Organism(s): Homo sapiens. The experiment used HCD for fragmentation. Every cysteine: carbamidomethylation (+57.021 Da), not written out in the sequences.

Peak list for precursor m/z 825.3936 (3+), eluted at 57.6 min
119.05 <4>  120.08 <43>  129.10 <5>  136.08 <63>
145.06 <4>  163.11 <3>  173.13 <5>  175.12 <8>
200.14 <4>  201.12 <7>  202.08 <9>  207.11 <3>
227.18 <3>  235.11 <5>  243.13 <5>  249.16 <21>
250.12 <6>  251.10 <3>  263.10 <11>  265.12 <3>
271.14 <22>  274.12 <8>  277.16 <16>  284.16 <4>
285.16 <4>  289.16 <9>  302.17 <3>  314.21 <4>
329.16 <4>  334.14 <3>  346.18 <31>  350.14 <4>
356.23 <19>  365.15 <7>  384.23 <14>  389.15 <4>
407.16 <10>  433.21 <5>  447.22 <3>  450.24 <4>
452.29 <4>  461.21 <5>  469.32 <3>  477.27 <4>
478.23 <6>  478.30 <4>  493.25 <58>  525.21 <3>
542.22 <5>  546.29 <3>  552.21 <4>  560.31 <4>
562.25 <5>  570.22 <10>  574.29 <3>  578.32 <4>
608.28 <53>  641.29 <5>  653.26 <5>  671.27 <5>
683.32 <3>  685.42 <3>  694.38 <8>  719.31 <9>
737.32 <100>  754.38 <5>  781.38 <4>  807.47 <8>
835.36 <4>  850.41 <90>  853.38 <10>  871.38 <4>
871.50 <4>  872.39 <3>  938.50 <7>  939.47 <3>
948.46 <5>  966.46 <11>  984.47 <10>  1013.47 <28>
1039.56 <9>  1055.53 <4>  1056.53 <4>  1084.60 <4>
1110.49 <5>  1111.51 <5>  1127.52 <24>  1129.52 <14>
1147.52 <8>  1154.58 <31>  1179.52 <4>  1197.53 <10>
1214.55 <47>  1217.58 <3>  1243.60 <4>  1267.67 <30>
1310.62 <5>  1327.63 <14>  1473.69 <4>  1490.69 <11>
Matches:
  GSFDYTSLLYLSNYLEDFGGGR | secure
PTMs: none | Formula: C113H160N26O37 | Calculated monoisotopic mass: 2473.1438 Da | Precursor mass error: +6.1 ppm | Share of listed intensity explained: 72% | Bond coverage: 16 of 21 | Protein: 2-oxoglutarate and iron-dependent oxygenase domain-containing protein 3 (OGFOD3, Q6PK18) | Position in protein: 237-258 | Organism: Homo sapiens | Neutral mass: 2473.159 Da
Assigned peaks: 175.12 -> y1, 289.16 -> y3, 346.18 -> y4, 493.25 -> y5, 608.28 -> y6, 737.32 -> y7, 850.41 -> y8, 1013.47 -> y9, 1127.52 -> y10, 1214.55 -> y11, 1327.63 -> y12, 1490.69 -> y13, 145.06 -> b2, 407.16 -> b4, 570.22 -> b5, 671.27 -> b6, 984.47 -> b9, 329.16 -> y4-NH3, 719.31 -> y7-H2O, 1110.49 -> y10-NH3, 1197.53 -> y11-NH3, 1310.62 -> y12-NH3, 274.12 -> b3-H2O, 389.15 -> b4-H2O, 552.21 -> b5-H2O, 653.26 -> b6-H2O, 853.38 -> b8-H2O, 966.46 -> b9-H2O, 1129.52 -> b10-H2O, 542.22 -> a5, 173.13 -> SL-CO internal, 201.12 -> SL internal, 202.08 -> SN internal, 207.11 -> SF-CO internal, 227.18 -> LL internal, 235.11 -> SF internal, 243.13 -> LE internal, 249.16 -> LY-CO internal, 263.10 -> FD internal, 265.12 -> YT internal, 277.16 -> LY internal, 284.16 -> TSL-H2O internal, 302.17 -> TSL internal, 314.21 -> SLL internal, 350.14 -> SFD internal, 365.15 -> SNY internal, 477.27 -> SLLY internal, 478.23 -> YLSN internal, 120.08 -> Imm-F, 136.08 -> Imm-Y